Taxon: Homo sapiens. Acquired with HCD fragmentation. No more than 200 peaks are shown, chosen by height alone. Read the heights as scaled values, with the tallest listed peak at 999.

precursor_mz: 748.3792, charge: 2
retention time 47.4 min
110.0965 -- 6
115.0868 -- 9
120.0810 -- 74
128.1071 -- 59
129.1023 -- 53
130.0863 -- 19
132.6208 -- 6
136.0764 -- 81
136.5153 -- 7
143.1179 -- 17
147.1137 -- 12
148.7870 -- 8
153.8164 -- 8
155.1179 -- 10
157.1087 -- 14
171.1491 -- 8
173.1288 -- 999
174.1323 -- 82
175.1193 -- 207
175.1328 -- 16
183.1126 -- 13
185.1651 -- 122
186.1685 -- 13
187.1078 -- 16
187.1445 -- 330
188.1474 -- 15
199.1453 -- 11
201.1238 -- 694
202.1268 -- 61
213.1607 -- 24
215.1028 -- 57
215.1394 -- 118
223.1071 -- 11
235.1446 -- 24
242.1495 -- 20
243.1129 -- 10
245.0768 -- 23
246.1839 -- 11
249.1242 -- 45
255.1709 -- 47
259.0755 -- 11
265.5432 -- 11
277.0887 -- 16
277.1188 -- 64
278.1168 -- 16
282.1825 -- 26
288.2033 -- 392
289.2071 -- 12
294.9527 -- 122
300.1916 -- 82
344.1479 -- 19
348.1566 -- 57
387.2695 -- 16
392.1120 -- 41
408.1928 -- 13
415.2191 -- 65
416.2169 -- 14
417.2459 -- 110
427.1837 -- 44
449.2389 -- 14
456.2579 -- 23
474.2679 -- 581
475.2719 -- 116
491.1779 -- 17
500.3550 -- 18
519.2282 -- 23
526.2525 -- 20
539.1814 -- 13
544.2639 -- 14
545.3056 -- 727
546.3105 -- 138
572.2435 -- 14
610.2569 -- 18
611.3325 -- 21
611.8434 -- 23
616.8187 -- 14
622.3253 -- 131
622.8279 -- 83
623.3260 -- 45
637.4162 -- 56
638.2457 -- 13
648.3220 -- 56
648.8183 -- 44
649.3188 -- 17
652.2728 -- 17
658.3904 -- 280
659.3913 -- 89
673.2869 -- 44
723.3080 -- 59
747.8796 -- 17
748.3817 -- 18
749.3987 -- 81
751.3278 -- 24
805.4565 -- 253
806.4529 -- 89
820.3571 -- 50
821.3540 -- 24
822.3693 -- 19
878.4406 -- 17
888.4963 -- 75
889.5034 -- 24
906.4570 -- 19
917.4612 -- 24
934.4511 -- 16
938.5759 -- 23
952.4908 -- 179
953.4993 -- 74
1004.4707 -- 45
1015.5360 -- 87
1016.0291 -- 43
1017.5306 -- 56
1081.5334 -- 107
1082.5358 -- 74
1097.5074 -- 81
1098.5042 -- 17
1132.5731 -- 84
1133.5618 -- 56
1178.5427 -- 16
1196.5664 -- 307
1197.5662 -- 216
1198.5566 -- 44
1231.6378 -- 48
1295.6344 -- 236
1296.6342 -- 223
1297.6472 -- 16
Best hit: TVVDEM(ox)FLAGEIR
Confidence: high
PTMs: oxidation on M6 | Elemental formula: C65H106N16O22S | Calculated mass: 1494.7388 Da | Mass error: +3.4 ppm | Matched intensity: 74% | Backbone bonds with an ion: 11 of 12 | Taxon: Homo sapiens | Precursor neutral mass: 1494.744 Da | Residues the ladder does not order: T1-V2
Fragment matches:
175.12,y1 +R
288.20,y2 +I
417.25,y3 +E
474.27,y4 +G
545.31,y5 +A
658.39,y6 +L
805.46,y7 +F
952.49,y8 +M(ox)
1081.53,y9 +E
1196.57,y10 +D
1295.63,y11 +V
648.32,y11++
201.12,b2 +TV
300.19,b3 +V
415.22,b4 +D
544.26,b5 +E
157.11,y1-H2O
456.26,y4-H2O
888.50,y8-CH4SO
1132.57,y10-CH4SO
1178.54,y10-H2O
1231.64,y11-CH4SO
183.11,b2-H2O
282.18,b3-H2O
526.25,b5-H2O
673.29,b6-H2O
820.36,b7-H2O
1004.47,b9-H2O
173.13,a2
748.38,prec++
171.15,internal VV-CO
187.11,internal VD-CO
199.15,internal VV
215.10,internal VD
242.15,internal LAG
245.08,internal DE
344.15,internal VDE
392.11,internal DEM(ox)
408.19,internal M(ox)FL
491.18,internal VDEM(ox)
539.18,internal DEM(ox)F
120.08,imm F
174.13,a2 13C
202.13,b2 13C
289.21,y2 13C
475.27,y4 13C
546.31,y5 13C
648.82,y11++ 13C
649.32,y11++ 13C2
659.39,y6 13C
806.45,y7 13C
821.35,b7-H2O 13C
889.50,y8-CH4SO 13C
953.50,y8 13C
1082.54,y9 13C
1197.57,y10 13C
1296.63,y11 13C
1297.65,y11 13C2